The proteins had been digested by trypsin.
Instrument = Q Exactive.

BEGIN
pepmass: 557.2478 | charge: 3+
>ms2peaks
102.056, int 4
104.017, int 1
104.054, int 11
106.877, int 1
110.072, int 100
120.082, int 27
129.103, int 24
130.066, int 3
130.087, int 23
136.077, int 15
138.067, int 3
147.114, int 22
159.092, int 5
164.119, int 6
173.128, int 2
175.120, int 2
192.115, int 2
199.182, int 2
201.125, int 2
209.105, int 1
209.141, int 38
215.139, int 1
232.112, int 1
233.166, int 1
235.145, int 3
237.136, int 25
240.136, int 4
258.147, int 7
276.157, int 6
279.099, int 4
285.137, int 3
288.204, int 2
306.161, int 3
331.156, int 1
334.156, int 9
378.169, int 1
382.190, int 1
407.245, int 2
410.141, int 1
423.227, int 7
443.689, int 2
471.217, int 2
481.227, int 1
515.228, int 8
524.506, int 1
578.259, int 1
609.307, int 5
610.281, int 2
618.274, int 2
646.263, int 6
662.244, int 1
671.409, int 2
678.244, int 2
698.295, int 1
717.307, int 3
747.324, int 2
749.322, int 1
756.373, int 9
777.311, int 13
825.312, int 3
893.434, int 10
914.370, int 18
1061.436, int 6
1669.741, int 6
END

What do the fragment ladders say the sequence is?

The precursor ion at m/z 557.2478 carries charge 3+, so its neutral mass is 1668.722 Da.

Reading from the C-terminal end, the y series starts at water plus a proton (19.018):
y1 147.114: +128.096 = K
y2 276.157: +129.043 = E
y3 423.227: +147.070 = F
y4 609.307: +186.080 = W
y5 756.373: +147.066 = F
y6 893.434: +137.061 = H
Difference between MH+ and the last y ion: 776.29 = an open gap

b ions, from the N-terminus, starting at a proton (1.007):
b2 237.136: +236.129 = a gap consistent with H + V
b4 515.228: +278.092 = a gap consistent with D + Y, or F + M, or M + M(+15.99)
b5 646.263: +131.035 = M
b6 777.311: +131.048 = M
b7 914.370: +137.059 = H
b8 1061.436: +147.066 = F

So far the sequence reads [236.129 Da][278.092 Da]MMHFWFEK, with masses in place of the unread parts.

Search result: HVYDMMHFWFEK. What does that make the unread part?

236.129 = HV (calculated 236.127)
278.092 = YD (calculated 278.090)
Peptide mass: 1668.722 Da (calculated).

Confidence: near certain, 99%
Labelled peaks: 110.072 (imm. H), 209.141 (a2), 120.082 (imm. F), 237.136 (b2), 129.103 (y1-H2O), 130.087 (y1-NH3), 147.114 (y1), 914.370 (b7), 136.077 (imm. Y), 777.311 (b6), 104.054 (imm. M), 893.434 (y6), 756.373 (y5), 334.156 (internal FW), 515.228 (b4), 258.147 (y2-H2O), 423.227 (y3), 1061.436 (b8), 1669.741 (prec), 646.263 (b5), 276.157 (y2), 609.307 (y4), 159.092 (imm. W), 102.056 (imm. E), 279.099 (internal YD), 717.307 (y10^2+), 130.066 (y2-NH3^2+), 285.137 (internal HF), 306.161 (internal FW-CO), 618.274 (a5), 471.217 (internal HFW), 382.190 (b3-H2O), 378.169 (internal VYD), 578.259 (y8^2+), 481.227 (internal FWF), 410.141 (internal YDM)